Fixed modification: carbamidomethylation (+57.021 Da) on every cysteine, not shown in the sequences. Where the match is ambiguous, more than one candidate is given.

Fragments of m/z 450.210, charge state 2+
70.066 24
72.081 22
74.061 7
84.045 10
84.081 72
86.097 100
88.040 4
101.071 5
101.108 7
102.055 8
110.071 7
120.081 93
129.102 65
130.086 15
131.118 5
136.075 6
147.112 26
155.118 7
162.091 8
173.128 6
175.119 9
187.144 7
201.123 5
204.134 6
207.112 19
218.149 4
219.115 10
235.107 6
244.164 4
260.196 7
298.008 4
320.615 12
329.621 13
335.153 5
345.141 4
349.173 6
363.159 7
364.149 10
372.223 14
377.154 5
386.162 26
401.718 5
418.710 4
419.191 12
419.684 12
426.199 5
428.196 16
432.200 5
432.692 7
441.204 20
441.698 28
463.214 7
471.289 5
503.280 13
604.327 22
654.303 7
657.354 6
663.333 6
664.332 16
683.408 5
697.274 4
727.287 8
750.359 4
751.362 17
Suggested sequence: [Gln->pyro-Glu]-QSDDVPAGK
Probability correct: 99%
Intensity explained: 35%; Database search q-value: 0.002; Order not fixed by the main ion series: Q1-D4, P6-A7
Peak annotations:
- 147.11: y1+
- 204.13: y2+
- 372.22: y4+
- 471.29: y5+
- 129.10: y1-H2O+
- 130.09: y1-NH3+
- 84.05: a1+
- 441.20: precursor-H2O++
- 441.70: precursor-NH3++
- 70.07: immonium P
- 72.08: immonium V
- 84.08: immonium K-NH3
- 88.04: immonium D
- 101.07: immonium Q
- 101.11: immonium K

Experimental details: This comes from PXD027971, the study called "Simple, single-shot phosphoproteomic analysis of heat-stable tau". Organisms in this study: Macaca mulatta and Rattus norvegicus. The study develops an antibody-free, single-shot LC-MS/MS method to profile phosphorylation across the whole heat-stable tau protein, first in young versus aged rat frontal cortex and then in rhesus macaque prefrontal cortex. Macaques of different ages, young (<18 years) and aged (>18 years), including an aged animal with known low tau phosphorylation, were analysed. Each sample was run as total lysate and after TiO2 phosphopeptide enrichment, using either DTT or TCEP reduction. Recorded for this sample: material: dorsolateral prefrontal cortex; time: 28.6 years of age; age group: aged; extract: heat-stable fraction, total lysate (unenriched). Protein digestion was performed with trypsin. For these measurements the instrument was Q Exactive.